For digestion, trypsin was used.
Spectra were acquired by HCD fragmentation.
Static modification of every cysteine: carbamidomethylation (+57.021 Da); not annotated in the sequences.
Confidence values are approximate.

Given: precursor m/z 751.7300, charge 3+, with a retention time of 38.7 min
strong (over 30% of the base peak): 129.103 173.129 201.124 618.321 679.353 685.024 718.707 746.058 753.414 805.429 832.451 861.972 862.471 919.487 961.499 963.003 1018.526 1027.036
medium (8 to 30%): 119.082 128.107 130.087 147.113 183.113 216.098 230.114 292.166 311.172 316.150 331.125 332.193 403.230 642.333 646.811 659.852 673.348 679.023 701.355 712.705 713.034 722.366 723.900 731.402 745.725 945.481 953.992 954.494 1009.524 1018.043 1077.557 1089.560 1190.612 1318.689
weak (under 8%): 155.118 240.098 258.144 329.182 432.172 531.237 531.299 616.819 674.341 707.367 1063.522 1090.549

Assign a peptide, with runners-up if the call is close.
VTQSDLYKKTQETLSQAGQK
Confidence: 0.99

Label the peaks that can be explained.
147.113 (y1); 332.193 (y3); 403.230 (y4); 618.321 (y6); 731.402 (y7); 832.451 (y8); 961.499 (y9); 1089.560 (y10); 1190.612 (y11); 1318.689 (y12); 659.852 (y12++); 723.900 (y13++); 805.429 (y14++); 861.972 (y15++); 919.487 (y16++); 963.003 (y17++); 1027.036 (y18++); 685.024 (y18+++); 1077.557 (y19++); 718.707 (y19+++); 201.124 (b2); 329.182 (b3); 531.237 (b5); 129.103 (y1-H2O); 130.087 (y1-NH3); 258.144 (y2-NH3); 953.992 (y17-H2O++); 954.494 (y17-NH3++); 1018.526 (y18-NH3++); 183.113 (b2-H2O); 311.172 (b3-H2O); 173.129 (a2); 745.725 (prec-H2O+++); 746.058 (prec-NH3+++); 216.098 (internal-QS); 230.114 (internal-TQ); 292.166 (internal-YK); 316.150 (internal-SDL); 331.125 (internal-QSD); 432.172 (internal-TQSD); 862.471 (y15++ isotope)